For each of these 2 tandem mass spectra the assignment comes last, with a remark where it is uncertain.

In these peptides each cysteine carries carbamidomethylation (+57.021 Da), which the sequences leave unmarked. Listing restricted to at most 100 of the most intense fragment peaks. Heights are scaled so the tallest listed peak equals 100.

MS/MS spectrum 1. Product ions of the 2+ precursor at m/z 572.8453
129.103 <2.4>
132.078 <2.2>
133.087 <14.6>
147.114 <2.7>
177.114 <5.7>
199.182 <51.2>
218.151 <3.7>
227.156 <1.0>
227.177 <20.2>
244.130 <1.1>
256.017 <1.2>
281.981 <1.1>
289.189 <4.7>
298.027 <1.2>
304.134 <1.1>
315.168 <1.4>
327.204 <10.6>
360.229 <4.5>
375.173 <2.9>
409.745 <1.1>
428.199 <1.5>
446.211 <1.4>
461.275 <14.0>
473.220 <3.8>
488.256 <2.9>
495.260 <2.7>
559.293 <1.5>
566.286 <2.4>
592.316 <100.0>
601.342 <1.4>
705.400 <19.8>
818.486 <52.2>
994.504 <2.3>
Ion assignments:
* 147.114 = y1 +K
* 218.151 = y2 +A
* 289.189 = y3 +A
* 360.229 = y4 +A
* 461.275 = y5 +T
* 592.316 = y6 +M
* 705.400 = y7 +I
* 818.486 = y8 +I
* 409.745 = y8(2+)
* 327.204 = b3 +[Acetyl]-VGK
* 129.103 = y1-H2O
* 199.182 = internal II-CO
* 227.177 = internal II
* 244.130 = internal TAA
* 304.134 = internal MTA
* 315.168 = internal TAAA
* 375.173 = internal MTAA
Proposed peptides: {"[Acetyl]-VGKIIMTAAAK": 0.50, "VGK[Acetyl]IIMTAAAK": 0.45}
Observed mass: 1143.676 Da

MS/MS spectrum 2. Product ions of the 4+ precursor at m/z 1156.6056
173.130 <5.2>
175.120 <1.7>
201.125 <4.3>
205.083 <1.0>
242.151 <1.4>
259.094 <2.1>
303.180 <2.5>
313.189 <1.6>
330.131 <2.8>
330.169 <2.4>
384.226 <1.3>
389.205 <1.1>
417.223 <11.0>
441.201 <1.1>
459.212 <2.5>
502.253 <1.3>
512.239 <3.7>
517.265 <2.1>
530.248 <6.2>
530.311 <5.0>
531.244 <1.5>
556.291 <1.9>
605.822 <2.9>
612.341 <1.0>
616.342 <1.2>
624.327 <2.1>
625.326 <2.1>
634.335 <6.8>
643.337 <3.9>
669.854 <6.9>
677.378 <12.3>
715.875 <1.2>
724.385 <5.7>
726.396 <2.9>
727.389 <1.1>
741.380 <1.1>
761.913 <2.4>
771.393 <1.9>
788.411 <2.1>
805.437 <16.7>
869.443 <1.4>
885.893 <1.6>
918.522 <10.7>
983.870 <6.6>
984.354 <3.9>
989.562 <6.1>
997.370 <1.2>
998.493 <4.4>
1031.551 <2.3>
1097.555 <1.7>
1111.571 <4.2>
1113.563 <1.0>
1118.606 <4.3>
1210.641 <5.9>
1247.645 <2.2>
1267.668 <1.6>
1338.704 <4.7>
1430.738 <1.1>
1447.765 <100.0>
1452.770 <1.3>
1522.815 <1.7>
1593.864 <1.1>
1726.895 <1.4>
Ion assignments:
* 175.120 = y1 +R
* 303.180 = y2 +Q
* 417.223 = y3 +N
* 530.311 = y4 +I
* 677.378 = y5 +F
* 805.437 = y6 +Q
* 918.522 = y7 +I
* 989.562 = y8 +A
* 1118.606 = y9 +E
* 1247.645 = y10 +E
* 624.327 = y10(2+)
* 1447.765 = y12 +SL
* 724.385 = y12(2+)
* 788.411 = y6-NH3
* 1430.738 = y12-NH3
* 715.875 = y12-NH3(2+)
* 173.130 = internal SL-CO
* 201.125 = internal SL
* 242.151 = internal IQ
* 259.094 = internal EE
* 313.189 = internal AIQ
* 330.131 = internal DVD
* 330.169 = internal LTD
* 459.212 = internal SLEE
Proposed peptides: {"[Acetyl]-TILTDVDPQSPVMQEEIFGPVLPIVCVRSLEEAIQFINQR": 0.90}
Observed mass: 4622.393 Da

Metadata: Species of origin: Homo sapiens. Fragmentation used: HCD.